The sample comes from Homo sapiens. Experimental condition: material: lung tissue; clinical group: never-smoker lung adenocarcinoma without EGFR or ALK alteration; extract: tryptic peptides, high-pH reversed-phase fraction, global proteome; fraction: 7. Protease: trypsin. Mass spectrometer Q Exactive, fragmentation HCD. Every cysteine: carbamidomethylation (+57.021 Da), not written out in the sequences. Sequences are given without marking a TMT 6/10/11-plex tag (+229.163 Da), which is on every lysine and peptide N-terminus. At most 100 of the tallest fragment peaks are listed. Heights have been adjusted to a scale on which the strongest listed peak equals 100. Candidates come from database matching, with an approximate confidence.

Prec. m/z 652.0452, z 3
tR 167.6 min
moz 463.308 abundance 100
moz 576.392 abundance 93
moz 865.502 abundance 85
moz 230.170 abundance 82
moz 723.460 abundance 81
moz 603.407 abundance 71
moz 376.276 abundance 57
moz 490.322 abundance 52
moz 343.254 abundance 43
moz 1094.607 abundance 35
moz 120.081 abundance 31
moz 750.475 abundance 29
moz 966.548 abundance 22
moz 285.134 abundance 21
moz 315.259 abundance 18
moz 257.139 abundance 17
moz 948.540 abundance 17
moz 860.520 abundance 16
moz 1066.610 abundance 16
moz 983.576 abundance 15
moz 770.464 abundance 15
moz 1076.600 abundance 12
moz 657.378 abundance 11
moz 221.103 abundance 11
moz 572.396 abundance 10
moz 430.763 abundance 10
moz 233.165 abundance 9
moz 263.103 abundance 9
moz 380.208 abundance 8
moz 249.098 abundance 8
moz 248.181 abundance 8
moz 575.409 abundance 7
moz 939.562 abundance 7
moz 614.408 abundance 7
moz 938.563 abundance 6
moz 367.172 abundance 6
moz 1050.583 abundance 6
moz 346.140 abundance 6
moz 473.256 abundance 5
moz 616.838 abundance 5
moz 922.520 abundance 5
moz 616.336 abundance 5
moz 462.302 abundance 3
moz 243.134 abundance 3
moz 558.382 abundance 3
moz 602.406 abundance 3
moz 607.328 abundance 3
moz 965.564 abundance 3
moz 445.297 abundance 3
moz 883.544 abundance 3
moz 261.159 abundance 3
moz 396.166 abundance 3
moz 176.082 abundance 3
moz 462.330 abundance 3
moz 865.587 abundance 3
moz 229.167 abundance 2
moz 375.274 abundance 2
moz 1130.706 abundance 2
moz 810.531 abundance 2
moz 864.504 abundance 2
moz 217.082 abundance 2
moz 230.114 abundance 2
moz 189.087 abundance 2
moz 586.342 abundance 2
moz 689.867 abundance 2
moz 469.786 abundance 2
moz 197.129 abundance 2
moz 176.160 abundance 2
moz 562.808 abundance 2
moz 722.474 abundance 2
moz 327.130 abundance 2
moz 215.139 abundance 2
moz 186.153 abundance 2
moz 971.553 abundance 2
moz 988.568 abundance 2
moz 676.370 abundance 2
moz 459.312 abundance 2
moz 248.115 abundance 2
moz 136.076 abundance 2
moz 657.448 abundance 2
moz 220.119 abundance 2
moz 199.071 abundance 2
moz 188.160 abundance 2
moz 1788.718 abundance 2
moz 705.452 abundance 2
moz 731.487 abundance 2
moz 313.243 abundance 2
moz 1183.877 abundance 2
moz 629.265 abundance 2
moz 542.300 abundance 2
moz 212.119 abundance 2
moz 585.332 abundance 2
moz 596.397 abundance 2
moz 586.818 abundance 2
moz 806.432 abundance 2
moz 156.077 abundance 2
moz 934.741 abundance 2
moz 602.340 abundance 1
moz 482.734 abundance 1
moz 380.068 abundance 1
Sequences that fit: {"IFLFDTQHFISK": "secure"}
Modifications: only the fixed ones; Formula: C89[13C]8H146N18[15N]2O22; Theoretical neutral mass: 1953.1130 Da; Bonds covered: 11 of 11; Protein: HEAT repeat-containing protein 1 (HEATR1, Q9H583); Position in protein: 2002-2013; Precursor neutral mass: 1953.114 Da
Peak annotations: 120.081 imm(F) | 189.087 internal DT-CO | 199.071 internal DT-H2O | 217.082 internal DT | 230.114 internal TQ | 230.170 cleaved tag | 233.165 internal FL-CO | 257.139 internal HF-CO | 261.159 internal FL | 263.103 internal FD | 285.134 internal HF | 315.259 a1+ | 343.254 b1+ | 367.172 internal TQH | 376.276 y1+ | 430.763 y5++ | 445.297 y2-H2O+ | 462.330 a2+ | 463.308 y2+ | 490.322 b2+ | 558.382 y3-H2O+ | 575.409 a3+ | 576.392 y3+ | 603.407 b3+ | 607.328 b8-H2O++ | 616.336 b8++ | 616.838 b8++ M+1 | 676.370 y9++ | 689.867 b9++ | 705.452 y4-H2O+ | 723.460 y4+ | 750.475 b4+ | 806.432 y11++ | 860.520 y5+ | 865.502 b5+ | 948.540 b6-H2O+ | 966.548 b6+ | 971.553 y6-NH3+ | 988.568 y6+ | 1066.610 a7+ | 1076.600 b7-H2O+ | 1094.607 b7+